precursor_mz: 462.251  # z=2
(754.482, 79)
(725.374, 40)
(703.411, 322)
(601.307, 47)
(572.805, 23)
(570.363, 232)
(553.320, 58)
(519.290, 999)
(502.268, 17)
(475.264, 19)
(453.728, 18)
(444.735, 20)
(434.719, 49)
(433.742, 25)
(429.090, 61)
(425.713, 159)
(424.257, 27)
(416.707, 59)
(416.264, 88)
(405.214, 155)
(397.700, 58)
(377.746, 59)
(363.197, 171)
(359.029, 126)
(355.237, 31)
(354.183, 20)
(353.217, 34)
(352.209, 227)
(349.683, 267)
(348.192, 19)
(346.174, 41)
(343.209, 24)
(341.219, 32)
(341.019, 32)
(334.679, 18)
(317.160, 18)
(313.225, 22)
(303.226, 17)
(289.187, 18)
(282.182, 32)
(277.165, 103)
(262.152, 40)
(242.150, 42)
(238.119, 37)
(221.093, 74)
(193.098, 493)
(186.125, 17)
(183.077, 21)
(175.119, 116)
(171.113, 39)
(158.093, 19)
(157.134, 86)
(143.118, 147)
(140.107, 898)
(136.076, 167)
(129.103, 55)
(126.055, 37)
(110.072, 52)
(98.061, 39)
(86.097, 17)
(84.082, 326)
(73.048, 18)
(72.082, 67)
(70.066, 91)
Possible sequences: {"GYK[+56.0262]GVTSR": 0.90}
Mods: propionylation on K3
Elemental formula: C40H66N12O13
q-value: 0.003
Protein match: Large ribosomal subunit protein uL3 (RPL3, P39023)
Residues: 227-234
Observed mass: 922.487 Da
Order taken from the database: G4-V5
Assignments: 72.082 imm. V, 136.076 imm. Y, 158.093 y1-NH3+, 175.119 y1+, 193.098 a2+, 221.093 b2+, 242.150 K[+56.0262]G internal, 262.152 y2+, 341.219 K[+56.0262]GV internal, 346.174 y3-NH3+, 348.192 YK[+56.0262] internal, 352.209 y6++, 363.197 y3+, 405.214 b3+, 433.742 y7++, 502.268 y5-NH3+, 519.290 y5+, 703.411 y6+

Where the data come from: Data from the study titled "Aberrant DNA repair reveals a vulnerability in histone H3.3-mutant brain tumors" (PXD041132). Sample from Homo sapiens. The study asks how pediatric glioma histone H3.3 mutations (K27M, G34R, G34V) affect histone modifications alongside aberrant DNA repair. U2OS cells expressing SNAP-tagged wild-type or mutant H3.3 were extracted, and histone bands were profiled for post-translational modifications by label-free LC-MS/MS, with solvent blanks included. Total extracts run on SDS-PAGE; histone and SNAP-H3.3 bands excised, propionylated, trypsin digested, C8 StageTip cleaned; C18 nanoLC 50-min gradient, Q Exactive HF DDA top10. Conditions of this sample: strain: U2OS; material: cells (histone gel bands from total extract). Proteins were digested with trypsin. Recorded with HCD fragmentation (instrument: Q Exactive HF).